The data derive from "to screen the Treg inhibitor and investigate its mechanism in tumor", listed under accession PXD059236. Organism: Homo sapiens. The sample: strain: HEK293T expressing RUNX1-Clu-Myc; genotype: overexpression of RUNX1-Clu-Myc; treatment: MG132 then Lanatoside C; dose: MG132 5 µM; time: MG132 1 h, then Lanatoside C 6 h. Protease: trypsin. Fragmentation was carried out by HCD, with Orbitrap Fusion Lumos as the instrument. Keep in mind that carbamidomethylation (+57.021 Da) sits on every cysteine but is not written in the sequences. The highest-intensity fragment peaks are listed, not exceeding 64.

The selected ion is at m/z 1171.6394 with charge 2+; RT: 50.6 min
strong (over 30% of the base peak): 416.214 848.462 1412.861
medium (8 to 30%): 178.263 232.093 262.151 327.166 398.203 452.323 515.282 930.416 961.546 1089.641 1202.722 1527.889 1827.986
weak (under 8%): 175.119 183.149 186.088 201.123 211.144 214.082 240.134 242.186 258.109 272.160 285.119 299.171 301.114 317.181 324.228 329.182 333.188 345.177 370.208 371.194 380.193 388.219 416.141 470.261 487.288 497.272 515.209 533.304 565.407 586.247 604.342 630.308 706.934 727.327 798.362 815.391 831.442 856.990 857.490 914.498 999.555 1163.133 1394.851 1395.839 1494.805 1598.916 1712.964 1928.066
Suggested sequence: SGSLAVDNADPILKIPFASLASR - very high
Modifications: none
Elemental formula: C104H172N28O33
Calculated mass: 2341.2642 Da
Precursor error: +0.0 ppm
Intensity explained: 87%
Bonds covered: 17 of 22
Protein match: Glycogen debranching enzyme (AGL, P35573)
Species: Homo sapiens
Residues the ladder does not order: S1-S3, P11-I12, P16-F17, S19-L20
Annotated peaks:
  175.119 y1+
  183.149 internal PI-CO
  186.088 internal NA
  201.123 internal SL
  211.144 internal PI
  214.082 b3-H2O+
  232.093 b3+
  242.186 internal LK
  262.151 y2+
  272.160 internal SLA
  301.114 internal DNA
  317.181 a4+
  324.228 internal PIL
  327.166 b4-H2O+
  329.182 internal GSLA
  333.188 y3+
  345.177 b4+
  388.219 a5+
  398.203 b5-H2O+
  416.141 internal DNAD
  416.214 b5+
  452.323 internal PILK
  487.288 a6+
  497.272 b6-H2O+
  515.282 b6+
  533.304 y5+
  565.407 internal PILKI
  604.342 y6+
  630.308 b7+
  706.934 y13++
  727.327 b8-NH3+
  798.362 b9-NH3+
  815.391 b9+
  831.442 y8-NH3+
  848.462 y8+
  856.990 y16++
  914.498 y17++
  930.416 b10+
  961.546 y9+
  999.555 y19++
  1089.641 y10+
  1163.133 parent-NH3++
  1202.722 y11+
  1394.851 y13-H2O+
  1395.839 y13-NH3+
  1412.861 y13+
  1494.805 b15+
  1527.889 y14+
  1598.916 y15+
  1712.964 y16+
  1827.986 y17+